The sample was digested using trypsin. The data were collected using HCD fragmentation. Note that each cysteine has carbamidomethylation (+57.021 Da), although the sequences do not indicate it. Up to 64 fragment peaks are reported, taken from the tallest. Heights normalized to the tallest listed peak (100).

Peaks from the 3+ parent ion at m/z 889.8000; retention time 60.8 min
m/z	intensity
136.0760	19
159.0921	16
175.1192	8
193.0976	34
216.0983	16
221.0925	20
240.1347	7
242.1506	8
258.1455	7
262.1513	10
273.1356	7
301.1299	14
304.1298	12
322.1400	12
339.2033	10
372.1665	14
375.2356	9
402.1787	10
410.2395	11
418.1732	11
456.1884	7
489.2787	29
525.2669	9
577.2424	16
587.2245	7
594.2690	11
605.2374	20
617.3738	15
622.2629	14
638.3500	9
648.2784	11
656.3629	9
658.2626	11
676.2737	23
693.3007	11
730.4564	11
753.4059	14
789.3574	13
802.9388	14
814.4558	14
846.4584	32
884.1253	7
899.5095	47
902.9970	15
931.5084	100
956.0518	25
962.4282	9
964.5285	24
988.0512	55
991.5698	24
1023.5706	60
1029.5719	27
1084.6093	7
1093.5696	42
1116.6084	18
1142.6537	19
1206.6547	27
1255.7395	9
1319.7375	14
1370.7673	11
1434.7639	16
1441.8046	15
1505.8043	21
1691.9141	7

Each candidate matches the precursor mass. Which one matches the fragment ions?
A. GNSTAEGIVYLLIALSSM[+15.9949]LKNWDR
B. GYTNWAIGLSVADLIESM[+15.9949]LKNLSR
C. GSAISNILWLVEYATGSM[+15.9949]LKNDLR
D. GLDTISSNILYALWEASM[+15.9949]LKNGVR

Answer: B, GYTNWAIGLSVADLIESM[+15.9949]LKNLSR. Count of matched b and y ions: 1 for A, 25 for B, 3 for C and 1 for D.

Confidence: 99%
Annotation:
ion	m/z
y1	175.1192
y2	262.1513
y3	375.2356
y4	489.2787
y5	617.3738
y6	730.4564
y8	964.5285
y9	1093.5696
y10	1206.6547
y11	1319.7375
y12	1434.7639
y13	1505.8043
y13^2	753.4059
y14^2	802.9388
y15	1691.9141
y15^2	846.4584
y16^2	902.9970
y17^2	931.5084
y18^2	988.0512
y19^2	1023.5706
y20^2	1116.6084
b2	221.0925
b3	322.1400
b5	622.2629
b6	693.3007
y9-CH4SO	1029.5719
y10-CH4SO	1142.6537
y11-CH4SO	1255.7395
y12-CH4SO	1370.7673
y13-CH4SO	1441.8046
y15-CH4SO^2	814.4558
y17-CH4SO^2	899.5095
y18-CH4SO^2	956.0518
y19-CH4SO^2	991.5698
y20-CH4SO^2	1084.6093
b3-H2O	304.1298
b4-H2O	418.1732
b5-NH3	605.2374
b6-NH3	676.2737
b7-NH3	789.3574
a2	193.0976
a5	594.2690
parent-NH3^3	884.1253
int TN	216.0983
int GLS-H2O	240.1347
int AIG	242.1506
int GLS	258.1455
int NW-CO	273.1356
int NW	301.1299
int NWA	372.1665
int TNW	402.1787
immonium Y	136.0760
immonium W	159.0921